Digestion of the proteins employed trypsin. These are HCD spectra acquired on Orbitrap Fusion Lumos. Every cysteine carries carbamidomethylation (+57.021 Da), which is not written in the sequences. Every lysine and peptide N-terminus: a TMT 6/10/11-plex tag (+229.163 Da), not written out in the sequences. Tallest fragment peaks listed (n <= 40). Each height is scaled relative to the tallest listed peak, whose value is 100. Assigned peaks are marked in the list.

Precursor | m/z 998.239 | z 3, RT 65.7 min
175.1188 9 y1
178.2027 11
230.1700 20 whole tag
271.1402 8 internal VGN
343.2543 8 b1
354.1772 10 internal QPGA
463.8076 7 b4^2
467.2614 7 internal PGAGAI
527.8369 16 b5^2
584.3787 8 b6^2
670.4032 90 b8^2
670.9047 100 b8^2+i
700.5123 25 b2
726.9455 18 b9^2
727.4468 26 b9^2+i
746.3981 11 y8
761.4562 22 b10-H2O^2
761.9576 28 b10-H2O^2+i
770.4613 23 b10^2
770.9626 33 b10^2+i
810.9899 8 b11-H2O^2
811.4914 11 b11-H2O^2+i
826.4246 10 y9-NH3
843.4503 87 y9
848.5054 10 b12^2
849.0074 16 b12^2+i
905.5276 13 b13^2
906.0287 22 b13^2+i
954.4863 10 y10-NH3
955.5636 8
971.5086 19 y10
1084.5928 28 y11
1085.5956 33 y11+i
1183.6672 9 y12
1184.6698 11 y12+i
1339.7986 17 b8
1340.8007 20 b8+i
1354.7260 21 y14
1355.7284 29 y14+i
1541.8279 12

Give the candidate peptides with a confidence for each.
LKPEQLGDISVGNVLQPGAGAIMAR
Reliability: secure, 99%

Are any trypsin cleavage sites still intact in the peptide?
No missed sites.

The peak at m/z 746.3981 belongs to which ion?
m/z 746.3981 corresponds to y8, i.e. the last 8 residues (GAGAIMAR), charge 1+.